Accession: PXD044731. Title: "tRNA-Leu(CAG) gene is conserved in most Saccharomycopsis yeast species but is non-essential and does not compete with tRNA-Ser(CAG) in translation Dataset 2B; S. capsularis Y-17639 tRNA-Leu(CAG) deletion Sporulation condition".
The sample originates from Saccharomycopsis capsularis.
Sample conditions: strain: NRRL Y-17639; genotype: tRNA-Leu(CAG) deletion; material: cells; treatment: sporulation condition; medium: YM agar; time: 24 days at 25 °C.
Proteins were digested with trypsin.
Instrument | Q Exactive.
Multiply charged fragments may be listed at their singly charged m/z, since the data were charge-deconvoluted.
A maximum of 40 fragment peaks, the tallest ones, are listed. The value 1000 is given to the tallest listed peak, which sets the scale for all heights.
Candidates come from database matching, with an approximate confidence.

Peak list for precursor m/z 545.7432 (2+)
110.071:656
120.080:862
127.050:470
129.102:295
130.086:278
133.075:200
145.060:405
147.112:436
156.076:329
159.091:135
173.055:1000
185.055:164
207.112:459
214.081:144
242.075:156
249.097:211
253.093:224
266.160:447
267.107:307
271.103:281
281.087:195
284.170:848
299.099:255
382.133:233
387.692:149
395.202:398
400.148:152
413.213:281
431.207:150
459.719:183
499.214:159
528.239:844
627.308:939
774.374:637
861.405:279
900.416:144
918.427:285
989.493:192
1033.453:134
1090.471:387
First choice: GN[+0.9840]GSFVDEHK (almost certain)
PTMs: deamidation on N2
Elemental formula: C46H67N13O18
Theoretical neutral mass: 1089.4727 Da
Backbone bonds with an ion: 9 of 9
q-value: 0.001
Observed mass: 1089.472 Da
Residues the ladder does not order: none
Annotated peaks: 110.071 = immonium H, 120.080 = immonium F, 129.102 = y1-H2O, 130.086 = y1-NH3, 145.060 = a2, 147.112 = y1, 173.055 = b2, 249.097 = internal EH-H2O, 266.160 = y2-H2O, 267.107 = internal EH, 284.170 = y2, 299.099 = b4-H2O, 382.133 = internal DEH, 387.692 = y6(2+), 395.202 = y3-H2O, 413.213 = y3, 431.207 = y7(2+), 459.719 = y8(2+), 528.239 = y4, 627.308 = y5, 774.374 = y6, 861.405 = y7, 900.416 = y8-H2O, 918.427 = y8, 1033.453 = y9, 1090.471 = p